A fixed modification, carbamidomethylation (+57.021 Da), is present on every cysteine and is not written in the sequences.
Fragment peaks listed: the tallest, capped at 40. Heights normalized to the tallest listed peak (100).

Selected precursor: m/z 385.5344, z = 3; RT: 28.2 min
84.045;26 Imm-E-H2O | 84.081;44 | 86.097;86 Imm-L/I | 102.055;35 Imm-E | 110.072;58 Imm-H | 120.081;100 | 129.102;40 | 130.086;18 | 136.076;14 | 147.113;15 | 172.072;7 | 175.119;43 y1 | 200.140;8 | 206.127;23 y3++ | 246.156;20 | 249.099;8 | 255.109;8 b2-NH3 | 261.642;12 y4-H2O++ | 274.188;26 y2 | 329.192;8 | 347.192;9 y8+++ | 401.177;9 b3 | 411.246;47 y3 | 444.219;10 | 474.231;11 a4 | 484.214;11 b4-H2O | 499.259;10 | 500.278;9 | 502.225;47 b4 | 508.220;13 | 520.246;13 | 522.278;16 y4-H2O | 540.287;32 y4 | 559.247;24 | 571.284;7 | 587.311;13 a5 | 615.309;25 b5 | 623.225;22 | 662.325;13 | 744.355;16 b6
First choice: DRETLEHVR (99%)
Molecular formula: C47H79N17O17 | Calculated mass: 1153.5840 Da | Mass error: -2.3 ppm | Share of listed intensity explained: 58% | Backbone bonds with an ion: 7 of 8 | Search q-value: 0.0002 | From protein: FAD-dependent protein C-terminal domain-containing protein (PBR_2567, D8DYS2) | Protein positions: 480-488 | Measured neutral mass: 1153.581 Da | Order not fixed by the main ion series: R2-E3

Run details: Taxon: Segatella baroniae B14. Sample details: strain: B14; material: cells; medium: M2-B. enzyme=trypsin. Instrument and fragmentation method: Q Exactive HF, HCD.